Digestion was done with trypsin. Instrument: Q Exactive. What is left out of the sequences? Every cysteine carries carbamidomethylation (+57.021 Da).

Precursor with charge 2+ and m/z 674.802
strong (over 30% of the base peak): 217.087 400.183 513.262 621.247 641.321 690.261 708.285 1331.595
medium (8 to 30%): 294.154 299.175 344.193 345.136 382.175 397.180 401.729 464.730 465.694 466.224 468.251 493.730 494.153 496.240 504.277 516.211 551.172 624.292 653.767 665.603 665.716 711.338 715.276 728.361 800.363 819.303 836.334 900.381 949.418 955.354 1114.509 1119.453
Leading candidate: VDNALQSGNSQES
Est. probability: 90%
PTMs: none
Elemental formula: C52H85N17O25
Calculated mass: 1347.5903 Da
Bonds covered: 5 of 12
Observed mass: 1347.589 Da
Fragment ions: 621.247 (y6) | 708.285 (y7) | 836.334 (y8) | 949.418 (y9) | 400.183 (b4) | 513.262 (b5) | 641.321 (b6) | 728.361 (b7) | 1114.509 (b11) | 345.136 (y3-H2O) | 690.261 (y7-H2O) | 819.303 (y8-NH3) | 382.175 (b4-H2O) | 496.240 (b5-NH3) | 624.292 (b6-NH3) | 711.338 (b7-NH3)